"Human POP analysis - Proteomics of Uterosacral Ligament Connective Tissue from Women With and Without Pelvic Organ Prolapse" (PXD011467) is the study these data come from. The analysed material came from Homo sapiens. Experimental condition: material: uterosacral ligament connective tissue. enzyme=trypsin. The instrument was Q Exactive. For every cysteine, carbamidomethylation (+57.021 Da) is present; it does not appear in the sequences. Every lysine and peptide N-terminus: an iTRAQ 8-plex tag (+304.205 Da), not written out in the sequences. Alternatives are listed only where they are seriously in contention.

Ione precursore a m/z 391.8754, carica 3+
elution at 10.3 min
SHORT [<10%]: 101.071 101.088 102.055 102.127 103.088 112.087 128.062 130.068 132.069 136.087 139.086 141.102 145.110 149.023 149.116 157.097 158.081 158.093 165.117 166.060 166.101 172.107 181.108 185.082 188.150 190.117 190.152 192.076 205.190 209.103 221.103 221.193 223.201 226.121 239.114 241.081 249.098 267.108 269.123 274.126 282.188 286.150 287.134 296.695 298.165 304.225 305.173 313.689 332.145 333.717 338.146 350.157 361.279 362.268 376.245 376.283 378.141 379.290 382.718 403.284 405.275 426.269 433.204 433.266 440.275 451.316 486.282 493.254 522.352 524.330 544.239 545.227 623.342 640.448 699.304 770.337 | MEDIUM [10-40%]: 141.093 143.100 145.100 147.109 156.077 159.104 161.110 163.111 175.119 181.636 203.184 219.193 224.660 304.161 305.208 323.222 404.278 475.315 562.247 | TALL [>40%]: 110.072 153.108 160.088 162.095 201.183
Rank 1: VAHEEER (prob. 99%)
Cleavages seen: 6 of 6
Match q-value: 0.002
From protein: Nestin (NES, P48681)
Location: 142-148
Organism: Homo sapiens
Precursor neutral mass: 1172.604 Da
Identified fragments: imm(H) 110.072 | b1 404.278 | y1 175.119 | y4 562.247 | y2 304.161 | b2 475.315 | y5 699.304 | y5^2+ 350.157 | y3 433.204 | y1-NH3 158.093 | a1 376.283 | imm(E) 102.055 | y4-H2O 544.239 | imm(R-NH3) 112.087 | y2-NH3 287.134 | y2-H2O 286.150 | y6 770.337 | int AHE 338.146 | y4-NH3 545.227